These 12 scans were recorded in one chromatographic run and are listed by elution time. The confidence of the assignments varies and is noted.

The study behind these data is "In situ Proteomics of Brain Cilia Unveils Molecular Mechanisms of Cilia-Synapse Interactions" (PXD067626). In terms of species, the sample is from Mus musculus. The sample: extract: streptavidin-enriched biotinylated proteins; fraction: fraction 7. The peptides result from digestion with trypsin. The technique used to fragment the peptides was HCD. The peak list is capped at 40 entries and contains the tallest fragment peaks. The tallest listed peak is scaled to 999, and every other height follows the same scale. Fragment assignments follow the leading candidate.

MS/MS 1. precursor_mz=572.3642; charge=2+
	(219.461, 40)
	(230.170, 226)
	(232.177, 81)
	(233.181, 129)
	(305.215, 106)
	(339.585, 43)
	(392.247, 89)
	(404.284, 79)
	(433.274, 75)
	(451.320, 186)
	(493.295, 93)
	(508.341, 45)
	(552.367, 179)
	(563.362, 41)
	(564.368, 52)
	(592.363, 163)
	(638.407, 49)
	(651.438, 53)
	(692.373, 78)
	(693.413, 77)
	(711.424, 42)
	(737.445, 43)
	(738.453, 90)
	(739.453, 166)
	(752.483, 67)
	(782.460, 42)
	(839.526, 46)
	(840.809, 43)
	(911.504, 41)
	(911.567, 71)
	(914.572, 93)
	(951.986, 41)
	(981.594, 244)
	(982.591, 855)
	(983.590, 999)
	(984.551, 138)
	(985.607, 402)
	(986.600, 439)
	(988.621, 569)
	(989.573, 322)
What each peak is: none
Suggested sequence: no reliable match
Measured neutral mass: 1142.714 Da

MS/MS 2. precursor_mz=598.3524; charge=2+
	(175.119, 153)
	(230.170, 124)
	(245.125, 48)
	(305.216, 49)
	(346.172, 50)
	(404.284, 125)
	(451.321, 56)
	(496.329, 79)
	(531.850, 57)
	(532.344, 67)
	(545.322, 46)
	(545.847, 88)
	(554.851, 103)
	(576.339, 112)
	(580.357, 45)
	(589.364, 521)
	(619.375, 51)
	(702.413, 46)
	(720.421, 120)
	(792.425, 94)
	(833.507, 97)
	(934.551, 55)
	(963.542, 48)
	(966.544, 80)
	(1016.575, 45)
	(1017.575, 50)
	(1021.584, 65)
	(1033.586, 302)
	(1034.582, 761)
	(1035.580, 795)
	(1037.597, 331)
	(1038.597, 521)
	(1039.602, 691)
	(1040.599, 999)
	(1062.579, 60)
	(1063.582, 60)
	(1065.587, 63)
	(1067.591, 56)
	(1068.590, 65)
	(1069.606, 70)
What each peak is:
- 175.12: y1
- 245.13: y2-NH3
- 305.22: tag ion
- 346.17: y3-NH3
- 404.28: b1
- 532.34: b2
- 619.38: b3
- 702.41: b4-H2O
- 720.42: b4
- 792.43: y7
- 833.51: b5
- 934.55: b6
- 1021.58: b7
Suggested sequence: (tmtpro)-VQSTITSR
Assignment confidence: highly likely, 90%
Could also be: none
Calculated mass: 1194.6893 Da
Backbone bonds with an ion: 7 of 7
Measured neutral mass: 1194.690 Da

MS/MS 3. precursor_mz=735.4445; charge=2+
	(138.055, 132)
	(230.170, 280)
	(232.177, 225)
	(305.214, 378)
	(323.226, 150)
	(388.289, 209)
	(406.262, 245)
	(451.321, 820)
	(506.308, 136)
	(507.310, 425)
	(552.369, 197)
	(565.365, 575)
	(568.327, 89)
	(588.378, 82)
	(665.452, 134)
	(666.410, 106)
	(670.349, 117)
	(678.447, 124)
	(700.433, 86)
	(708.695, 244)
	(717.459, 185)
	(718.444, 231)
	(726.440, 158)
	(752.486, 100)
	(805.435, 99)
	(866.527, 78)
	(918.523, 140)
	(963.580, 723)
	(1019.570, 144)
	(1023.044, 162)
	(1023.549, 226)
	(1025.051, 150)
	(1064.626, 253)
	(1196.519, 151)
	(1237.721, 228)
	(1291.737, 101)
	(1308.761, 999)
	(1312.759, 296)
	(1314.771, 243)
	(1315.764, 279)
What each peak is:
- 305.21: tag ion
- 406.26: b1
- 451.32: y1
- 507.31: b2
- 666.41: y3
- 726.44: parent-H2O++
- 866.53: y5
- 963.58: y6
- 1019.57: b7
- 1064.63: y7
Suggested sequence: (tmtpro)-TTPLSSQK(tmtpro)
Assignment confidence: highly likely, 90%
Could also be: none
Calculated mass: 1468.8746 Da
Backbone bonds with an ion: 5 of 7
Measured neutral mass: 1468.874 Da

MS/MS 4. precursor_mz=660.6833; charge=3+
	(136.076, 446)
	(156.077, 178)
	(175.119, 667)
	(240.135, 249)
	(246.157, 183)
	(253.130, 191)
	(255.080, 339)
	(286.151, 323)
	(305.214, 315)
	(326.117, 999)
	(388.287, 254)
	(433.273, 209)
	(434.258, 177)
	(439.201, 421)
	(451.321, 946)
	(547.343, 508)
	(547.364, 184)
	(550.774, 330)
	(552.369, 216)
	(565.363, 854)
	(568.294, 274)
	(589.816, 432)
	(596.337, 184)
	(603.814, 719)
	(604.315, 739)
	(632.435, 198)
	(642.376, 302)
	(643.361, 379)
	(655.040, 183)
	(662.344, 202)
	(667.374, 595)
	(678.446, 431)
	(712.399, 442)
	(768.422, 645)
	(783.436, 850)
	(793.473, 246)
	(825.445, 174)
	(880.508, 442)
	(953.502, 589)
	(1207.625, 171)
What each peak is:
- 305.21: tag ion
- 451.32: y1
- 565.36: y2
- 596.34: b3
- 667.37: b4
- 678.45: y3
- 768.42: b5
- 793.47: y4
- 825.45: b6
- 880.51: y5
- 953.50: b7
Suggested sequence: (tmtpro)-FSGATGQM(ox)SDLNK(tmtpro)
Assignment confidence: almost certain, 99%
Could also be: none
Calculated mass: 1979.0279 Da
Backbone bonds with an ion: 10 of 12
Measured neutral mass: 1979.028 Da

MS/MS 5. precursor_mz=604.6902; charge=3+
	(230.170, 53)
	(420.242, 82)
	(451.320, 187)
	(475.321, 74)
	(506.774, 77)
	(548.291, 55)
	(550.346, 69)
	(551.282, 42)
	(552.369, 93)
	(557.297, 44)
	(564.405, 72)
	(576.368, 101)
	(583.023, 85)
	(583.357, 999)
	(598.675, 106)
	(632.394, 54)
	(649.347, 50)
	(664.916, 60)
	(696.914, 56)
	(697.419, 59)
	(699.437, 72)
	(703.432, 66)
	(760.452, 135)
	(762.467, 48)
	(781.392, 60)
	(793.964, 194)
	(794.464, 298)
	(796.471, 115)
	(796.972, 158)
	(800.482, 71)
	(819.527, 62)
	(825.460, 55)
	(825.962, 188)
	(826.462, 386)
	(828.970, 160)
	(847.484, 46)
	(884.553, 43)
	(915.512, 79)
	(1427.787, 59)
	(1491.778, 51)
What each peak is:
- 420.24: b1
- 451.32: y1
- 583.36: parent-CH4SO+++
- 598.68: parent-H2O+++
- 632.39: b3
- 664.92: y9-CH4SO++
- 696.91: y9++
- 697.42: y9++ isotope
- 847.48: y5-CH4SO
- 884.55: b5-NH3
Suggested sequence: (tmtpro)-DIVLRPEM(ox)SK(tmtpro)
Assignment confidence: highly likely, 90%
Could also be: none
Calculated mass: 1811.0472 Da
Backbone bonds with an ion: 3 of 9
Measured neutral mass: 1811.049 Da

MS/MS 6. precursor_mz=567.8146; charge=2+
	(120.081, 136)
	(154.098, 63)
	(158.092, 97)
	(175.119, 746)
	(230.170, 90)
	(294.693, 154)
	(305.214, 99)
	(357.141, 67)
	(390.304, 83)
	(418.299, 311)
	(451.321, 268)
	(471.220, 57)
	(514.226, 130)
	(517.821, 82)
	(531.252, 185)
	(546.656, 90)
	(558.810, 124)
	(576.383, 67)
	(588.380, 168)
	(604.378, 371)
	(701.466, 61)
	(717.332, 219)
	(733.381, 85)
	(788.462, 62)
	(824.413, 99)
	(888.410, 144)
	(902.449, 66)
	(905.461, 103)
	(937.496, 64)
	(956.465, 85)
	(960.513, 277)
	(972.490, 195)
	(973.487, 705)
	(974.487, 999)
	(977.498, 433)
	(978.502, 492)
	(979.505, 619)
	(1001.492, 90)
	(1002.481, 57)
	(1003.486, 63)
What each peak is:
- 158.09: y1-NH3
- 175.12: y1
- 305.21: tag ion
- 357.14: internal-PSGD
- 390.30: a1
- 418.30: b1
- 514.23: y5-NH3
- 531.25: y5
- 558.81: parent-H2O++
- 576.38: a2
- 604.38: b2
- 717.33: y6
- 788.46: b4
- 960.51: b6
Suggested sequence: (tmtpro)-LWPSGDR
Assignment confidence: highly likely, 95%
Could also be: none
Calculated mass: 1133.6154 Da
Backbone bonds with an ion: 4 of 6
Measured neutral mass: 1133.615 Da

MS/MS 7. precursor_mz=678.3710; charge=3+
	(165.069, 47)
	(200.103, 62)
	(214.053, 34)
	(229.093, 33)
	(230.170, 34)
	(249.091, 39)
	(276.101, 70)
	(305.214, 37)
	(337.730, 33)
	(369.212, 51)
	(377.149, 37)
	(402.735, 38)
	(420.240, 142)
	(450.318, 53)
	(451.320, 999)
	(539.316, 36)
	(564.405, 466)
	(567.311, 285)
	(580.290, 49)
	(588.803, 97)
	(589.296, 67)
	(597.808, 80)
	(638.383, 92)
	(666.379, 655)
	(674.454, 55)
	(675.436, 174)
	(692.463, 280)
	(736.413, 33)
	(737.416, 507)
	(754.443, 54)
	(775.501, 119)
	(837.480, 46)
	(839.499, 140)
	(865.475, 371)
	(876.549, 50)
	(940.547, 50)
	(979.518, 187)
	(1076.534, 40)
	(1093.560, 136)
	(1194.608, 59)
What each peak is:
- 200.10: internal-AQ
- 229.09: internal-NN
- 249.09: internal-TM(ox)
- 276.10: internal-M(ox)Q
- 305.21: tag ion
- 377.15: internal-TM(ox)Q
- 420.24: b1
- 451.32: y1
- 539.32: a2
- 564.41: y2
- 567.31: b2
- 638.38: a3
- 666.38: b3
- 674.45: y3-H2O
- 675.44: y3-NH3
- 692.46: y3
- 737.42: b4
- 775.50: y4-CH4SO
- 837.48: a5
- 839.50: y4
- 865.48: b5
- 876.55: y5-CH4SO
- 940.55: y5
- 979.52: b6
- 1076.53: b7-NH3
- 1093.56: b7
- 1194.61: b8
Suggested sequence: (tmtpro)-DFVAQNNTM(ox)QIK(tmtpro)
Assignment confidence: almost certain, 99%
Could also be: none
Calculated mass: 2032.0909 Da
Backbone bonds with an ion: 11 of 11
Measured neutral mass: 2032.091 Da

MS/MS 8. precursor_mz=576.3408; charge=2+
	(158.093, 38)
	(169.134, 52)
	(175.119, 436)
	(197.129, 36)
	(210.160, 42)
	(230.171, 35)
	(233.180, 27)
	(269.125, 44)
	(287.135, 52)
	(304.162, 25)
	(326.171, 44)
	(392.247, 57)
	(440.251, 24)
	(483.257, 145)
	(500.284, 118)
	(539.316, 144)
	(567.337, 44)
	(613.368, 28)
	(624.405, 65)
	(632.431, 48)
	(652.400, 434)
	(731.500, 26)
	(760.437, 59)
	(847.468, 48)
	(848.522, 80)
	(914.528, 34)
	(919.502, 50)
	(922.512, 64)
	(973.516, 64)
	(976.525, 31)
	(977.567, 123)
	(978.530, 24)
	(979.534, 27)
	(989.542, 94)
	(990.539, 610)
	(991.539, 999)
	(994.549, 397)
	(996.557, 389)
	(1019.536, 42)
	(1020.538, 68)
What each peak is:
- 158.09: y1-NH3
- 175.12: y1
- 287.14: y2-NH3
- 304.16: y2
- 326.17: internal-PVE
- 392.25: b1
- 483.26: y4-NH3
- 500.28: y4
- 539.32: b2
- 567.34: parent-H2O++
- 613.37: y5
- 624.41: a3
- 652.40: b3
- 760.44: y6
- 848.52: b5
- 977.57: b6
Suggested sequence: (tmtpro)-SFIPVER
Assignment confidence: almost certain, 99%
Could also be: none
Calculated mass: 1150.6671 Da
Backbone bonds with an ion: 5 of 6
Measured neutral mass: 1150.667 Da

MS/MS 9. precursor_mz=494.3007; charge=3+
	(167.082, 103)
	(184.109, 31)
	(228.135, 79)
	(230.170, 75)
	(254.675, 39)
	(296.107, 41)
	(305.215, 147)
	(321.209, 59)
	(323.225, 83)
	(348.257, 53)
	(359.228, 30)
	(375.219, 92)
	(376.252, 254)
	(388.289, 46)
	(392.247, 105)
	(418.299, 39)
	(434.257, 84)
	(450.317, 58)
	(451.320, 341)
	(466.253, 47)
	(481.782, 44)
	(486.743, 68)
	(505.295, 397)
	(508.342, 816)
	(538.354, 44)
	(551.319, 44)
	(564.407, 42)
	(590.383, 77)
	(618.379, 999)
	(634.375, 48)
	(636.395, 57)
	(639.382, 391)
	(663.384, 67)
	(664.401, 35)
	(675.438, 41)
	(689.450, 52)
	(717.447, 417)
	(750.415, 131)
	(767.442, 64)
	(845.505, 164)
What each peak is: none
Suggested sequence: no reliable match
Measured neutral mass: 1479.880 Da

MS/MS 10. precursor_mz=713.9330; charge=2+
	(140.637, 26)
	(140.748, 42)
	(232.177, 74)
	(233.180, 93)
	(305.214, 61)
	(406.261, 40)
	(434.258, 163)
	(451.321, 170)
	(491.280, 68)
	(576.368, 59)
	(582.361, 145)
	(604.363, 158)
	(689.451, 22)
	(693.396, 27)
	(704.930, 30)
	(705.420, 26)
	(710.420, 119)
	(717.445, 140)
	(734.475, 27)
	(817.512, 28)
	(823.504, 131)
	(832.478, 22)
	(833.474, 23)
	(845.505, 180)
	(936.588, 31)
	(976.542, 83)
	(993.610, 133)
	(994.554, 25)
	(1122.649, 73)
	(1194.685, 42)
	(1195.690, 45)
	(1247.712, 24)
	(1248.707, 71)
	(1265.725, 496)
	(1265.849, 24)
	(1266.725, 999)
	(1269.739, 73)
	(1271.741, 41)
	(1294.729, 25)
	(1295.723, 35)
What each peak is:
- 305.21: tag ion
- 406.26: a1
- 434.26: b1
- 451.32: y1
- 491.28: b2
- 576.37: a3
- 582.36: y2
- 604.36: b3
- 689.45: a4
- 693.40: y3-NH3
- 704.93: parent-H2O++
- 705.42: parent-NH3++
- 710.42: y3
- 717.45: b4
- 817.51: a5
- 823.50: y4
- 845.51: b5
- 936.59: y5
- 976.54: b6
- 993.61: y6
Suggested sequence: (tmtpro)-EGLLQMK(tmtpro)
Assignment confidence: almost certain, 99%
Could also be: none
Calculated mass: 1425.8511 Da
Backbone bonds with an ion: 6 of 6
Measured neutral mass: 1425.851 Da

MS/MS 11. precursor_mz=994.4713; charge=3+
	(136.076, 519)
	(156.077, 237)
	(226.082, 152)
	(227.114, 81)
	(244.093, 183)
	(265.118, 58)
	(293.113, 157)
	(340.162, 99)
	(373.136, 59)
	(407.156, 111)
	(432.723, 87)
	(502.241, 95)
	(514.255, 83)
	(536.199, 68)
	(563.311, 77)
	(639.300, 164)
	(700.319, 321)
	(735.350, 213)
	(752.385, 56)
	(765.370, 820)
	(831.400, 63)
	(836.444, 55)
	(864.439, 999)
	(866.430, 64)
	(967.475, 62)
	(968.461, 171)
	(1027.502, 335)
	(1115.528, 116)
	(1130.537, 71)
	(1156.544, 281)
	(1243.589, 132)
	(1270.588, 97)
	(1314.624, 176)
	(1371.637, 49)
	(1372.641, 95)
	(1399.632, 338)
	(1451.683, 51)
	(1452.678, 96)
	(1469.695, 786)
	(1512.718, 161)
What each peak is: none
Suggested sequence: none found
Measured neutral mass: 2980.392 Da

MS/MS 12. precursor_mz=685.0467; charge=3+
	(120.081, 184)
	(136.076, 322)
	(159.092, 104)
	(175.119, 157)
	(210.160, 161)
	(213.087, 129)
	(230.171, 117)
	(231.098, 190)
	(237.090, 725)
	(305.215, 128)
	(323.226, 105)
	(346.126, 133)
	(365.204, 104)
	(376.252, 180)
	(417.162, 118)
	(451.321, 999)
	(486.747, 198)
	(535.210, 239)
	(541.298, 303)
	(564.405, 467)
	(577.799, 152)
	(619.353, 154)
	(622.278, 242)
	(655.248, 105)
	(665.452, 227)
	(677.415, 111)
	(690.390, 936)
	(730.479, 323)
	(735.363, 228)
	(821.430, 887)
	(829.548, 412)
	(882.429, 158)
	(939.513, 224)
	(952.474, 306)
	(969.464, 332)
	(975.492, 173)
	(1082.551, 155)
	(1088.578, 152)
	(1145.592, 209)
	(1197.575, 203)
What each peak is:
- 120.08: imm. F
- 305.22: tag ion
- 451.32: y1
- 564.41: y2
- 665.45: y3
- 975.49: b9
- 1088.58: b10
- 1145.59: b11
Suggested sequence: (ac)-ASTVRPSFSLGNETLK(tmtpro)
Assignment confidence: highly likely, 85%
Could also be: none
Calculated mass: 2052.1176 Da
Backbone bonds with an ion: 6 of 15
Measured neutral mass: 2052.118 Da